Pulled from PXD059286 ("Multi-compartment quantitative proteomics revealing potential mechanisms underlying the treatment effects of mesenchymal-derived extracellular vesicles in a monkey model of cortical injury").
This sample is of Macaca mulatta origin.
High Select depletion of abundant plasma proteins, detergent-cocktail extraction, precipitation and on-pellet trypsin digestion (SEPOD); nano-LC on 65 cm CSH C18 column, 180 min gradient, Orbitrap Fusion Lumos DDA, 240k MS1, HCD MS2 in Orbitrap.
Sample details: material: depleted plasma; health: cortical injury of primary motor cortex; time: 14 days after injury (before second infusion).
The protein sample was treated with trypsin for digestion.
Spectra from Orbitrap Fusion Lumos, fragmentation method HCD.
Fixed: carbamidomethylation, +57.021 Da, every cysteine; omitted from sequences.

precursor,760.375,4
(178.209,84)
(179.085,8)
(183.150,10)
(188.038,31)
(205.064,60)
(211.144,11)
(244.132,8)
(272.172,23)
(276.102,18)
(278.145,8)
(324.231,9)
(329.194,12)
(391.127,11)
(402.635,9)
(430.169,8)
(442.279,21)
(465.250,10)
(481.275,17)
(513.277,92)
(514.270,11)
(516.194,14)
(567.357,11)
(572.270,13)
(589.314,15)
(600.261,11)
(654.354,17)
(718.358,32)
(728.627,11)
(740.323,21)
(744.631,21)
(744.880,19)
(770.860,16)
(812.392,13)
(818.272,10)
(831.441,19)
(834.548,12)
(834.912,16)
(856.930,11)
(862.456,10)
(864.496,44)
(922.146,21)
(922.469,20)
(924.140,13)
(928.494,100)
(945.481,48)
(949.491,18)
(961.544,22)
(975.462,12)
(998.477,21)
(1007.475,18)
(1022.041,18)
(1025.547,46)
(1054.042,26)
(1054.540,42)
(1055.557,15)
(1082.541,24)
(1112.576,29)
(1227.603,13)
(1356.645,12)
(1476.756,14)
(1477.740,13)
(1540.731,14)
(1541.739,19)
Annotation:
272.172 y2+
329.194 y3+
442.279 y4+
589.314 y5+
718.358 y6+
831.441 y7+
928.494 y8+
1025.547 y9+
513.277 y9++
1112.576 y10+
1227.603 y11+
1356.645 y12+
1540.731 y14+
834.912 y15++
1054.042 y19++
945.481 y26+++
205.064 b2+
276.102 b3+
391.127 b4+
1007.475 b19++
654.354 y6-CH4SO+
864.496 y8-CH4SO+
961.544 y9-CH4SO+
481.275 y9-CH4SO++
1022.041 y19-CH4SO++
740.323 b8-CH4SO+
998.477 b19-H2O++
183.150 internal-PI-CO
211.144 internal-PI
244.132 internal-DK
324.231 internal-PII
516.194 internal-PSEDS
1054.540 y19++ M+1
1541.739 y14+ M+1
Peptide candidates:
* GM(+15.99)ADQDGLKPIIDKPSEDSPPLEM(+15.99)LGPR, almost certain, 99%
Modified residues: oxidation on M2 and oxidation on M24
Molecular formula: C129H212N34O46S2
Share of listed intensity explained: 65%
Protein: Inter-alpha-trypsin inhibitor heavy chain H1 (ITIH1, F7GAT9)
Protein positions: 613-640
Organism: Macaca mulatta
Observed mass: 3037.471 Da
Order taken from the database: G1-M2, Q5-K9, P10-D13, P15-S16, P27-R28